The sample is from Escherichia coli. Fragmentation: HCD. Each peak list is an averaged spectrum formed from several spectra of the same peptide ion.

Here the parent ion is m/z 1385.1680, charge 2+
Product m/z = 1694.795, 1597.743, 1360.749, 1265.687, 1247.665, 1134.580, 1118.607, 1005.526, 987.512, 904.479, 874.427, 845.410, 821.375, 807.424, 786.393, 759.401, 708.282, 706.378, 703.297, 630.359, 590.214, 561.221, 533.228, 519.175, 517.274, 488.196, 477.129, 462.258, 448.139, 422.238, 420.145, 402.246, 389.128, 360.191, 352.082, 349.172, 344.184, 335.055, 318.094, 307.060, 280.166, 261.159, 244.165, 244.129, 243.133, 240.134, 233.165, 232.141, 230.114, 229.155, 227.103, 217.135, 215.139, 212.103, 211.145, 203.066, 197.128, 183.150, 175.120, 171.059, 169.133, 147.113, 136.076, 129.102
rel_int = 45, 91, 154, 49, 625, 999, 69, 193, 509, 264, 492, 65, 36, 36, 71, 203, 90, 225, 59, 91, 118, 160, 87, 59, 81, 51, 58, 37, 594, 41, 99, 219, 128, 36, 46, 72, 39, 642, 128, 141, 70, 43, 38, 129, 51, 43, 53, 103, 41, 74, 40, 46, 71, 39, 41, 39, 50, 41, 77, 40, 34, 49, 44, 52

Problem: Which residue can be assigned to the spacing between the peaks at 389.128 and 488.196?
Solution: Gap 99.068: valine (V), residue mass 99.068.

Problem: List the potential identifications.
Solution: SDDAVGGNAM(+15.99)AVASLEFITPTPFISDK [99%]

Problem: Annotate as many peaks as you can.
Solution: 129.102 y1-H2O | 147.113 y1 | 203.066 b2 | 244.129 y2-H2O | 318.094 b3 | 349.172 y3 | 389.128 b4 | 462.258 y4 | 488.196 b5 | 706.378 y6 | 807.424 y7 | 904.479 y8 | 987.512 y9-H2O | 1005.526 y9 | 1118.607 y10 | 1247.665 y11-H2O | 1265.687 y11

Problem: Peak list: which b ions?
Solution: b2, b3, b4 and b5.

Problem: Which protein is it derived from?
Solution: Outer membrane protein assembly factor BamA (bamA, P0A940), residues 702 to 728.